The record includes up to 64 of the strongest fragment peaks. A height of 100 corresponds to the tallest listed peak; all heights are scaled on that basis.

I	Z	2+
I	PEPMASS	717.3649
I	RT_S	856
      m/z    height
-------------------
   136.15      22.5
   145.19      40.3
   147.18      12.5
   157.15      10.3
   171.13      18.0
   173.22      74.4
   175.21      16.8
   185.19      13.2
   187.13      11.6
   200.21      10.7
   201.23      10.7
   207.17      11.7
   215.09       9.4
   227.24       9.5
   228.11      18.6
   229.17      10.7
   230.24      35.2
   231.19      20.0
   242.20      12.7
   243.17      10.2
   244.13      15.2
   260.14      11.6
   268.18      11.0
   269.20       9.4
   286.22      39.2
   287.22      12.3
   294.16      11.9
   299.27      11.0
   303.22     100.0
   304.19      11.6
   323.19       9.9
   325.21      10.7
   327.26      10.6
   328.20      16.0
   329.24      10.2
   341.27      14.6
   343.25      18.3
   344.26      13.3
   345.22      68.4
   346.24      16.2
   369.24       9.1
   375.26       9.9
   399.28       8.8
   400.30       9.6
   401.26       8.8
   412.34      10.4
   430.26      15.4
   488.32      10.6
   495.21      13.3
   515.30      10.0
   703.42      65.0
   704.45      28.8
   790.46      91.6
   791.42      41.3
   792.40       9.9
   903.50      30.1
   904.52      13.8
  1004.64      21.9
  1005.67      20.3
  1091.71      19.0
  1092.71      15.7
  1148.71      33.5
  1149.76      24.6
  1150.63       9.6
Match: TALGSTISPTSDQR, probability 99%
Mods: none; Monoisotopic mass: 1432.7158 Da; Mass error: -0.4 ppm; Bond coverage: 9 of 13; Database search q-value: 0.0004; Source protein: Secretory carrier-associated membrane protein (410441, A0A7M7GNN6); Measured neutral mass: 1432.715 Da; Specificity: one end was not made by the enzyme; Residues the ladder does not order: T1-A2, P9-D12
Peak assignments: y1 = 175.21; y2 = 303.22; y6 = 703.42; y7 = 790.46; y8 = 903.50; y9 = 1004.64; y10 = 1091.71; y11 = 1148.71; b2 = 173.22; b3 = 286.22; b4 = 343.25; b5 = 430.26; y1-H2O = 157.15; y3-H2O = 400.30; y4-NH3 = 488.32; b3-H2O = 268.18; b4-H2O = 325.21; b5-H2O = 412.34; a2 = 145.19; y6 M+1 = 704.45; y7 M+1 = 791.42; y8 M+1 = 904.52; y10 M+1 = 1092.71; y11 M+1 = 1149.76

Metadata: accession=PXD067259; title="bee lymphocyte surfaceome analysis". The origin of the sample is Apis mellifera. The study maps the cell surface proteome (surfaceome) of honey bee hemocytes to catalogue proteins that mediate immune cell interactions. Hemocytes were shaved with trypsin to release surface peptides, which were analysed by shotgun proteomics alongside transcriptomics. Protease used: trypsin. Fragmentation was carried out by HCD, with Orbitrap Exploris 240 as the instrument. The fragment scans are low resolution (about ±0.5 m/z).